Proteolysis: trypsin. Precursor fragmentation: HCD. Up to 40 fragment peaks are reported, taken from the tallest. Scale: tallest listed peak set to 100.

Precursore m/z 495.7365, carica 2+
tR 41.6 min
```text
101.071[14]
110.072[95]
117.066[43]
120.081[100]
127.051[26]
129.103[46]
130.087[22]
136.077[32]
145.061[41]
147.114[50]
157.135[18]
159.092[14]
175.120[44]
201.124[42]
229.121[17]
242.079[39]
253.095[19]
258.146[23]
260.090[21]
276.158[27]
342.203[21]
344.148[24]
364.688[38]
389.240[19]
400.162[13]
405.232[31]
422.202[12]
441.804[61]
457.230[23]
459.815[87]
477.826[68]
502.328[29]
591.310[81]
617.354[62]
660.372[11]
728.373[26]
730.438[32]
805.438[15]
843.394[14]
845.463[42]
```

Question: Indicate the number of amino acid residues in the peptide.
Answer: Residues: 7.

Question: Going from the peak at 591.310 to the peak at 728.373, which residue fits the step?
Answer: Measured gap 137.063 versus residue mass 137.059: a match to histidine (H).

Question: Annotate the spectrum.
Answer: 175.12 is y1 +R, 405.23 is y3 +MV, 591.31 is y4 +W, 728.37 is y5 +H, 364.69 is y5 2+, 843.39 is y6 +D, 422.20 is y6 2+, 400.16 is b3 +FDH, 110.07 is imm H, 120.08 is imm F, 159.09 is imm W

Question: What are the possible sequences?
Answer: FDHWMVR, 98%

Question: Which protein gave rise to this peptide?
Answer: Large ribosomal subunit protein uL16m (MRPL16, P38064), residues 135 to 141.

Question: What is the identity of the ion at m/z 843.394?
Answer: The annotation at m/z 843.394 is y6, which stands for the last 6 residues (DHWMVR), charge 1+.

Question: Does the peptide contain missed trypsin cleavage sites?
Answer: Missed cleavages: none.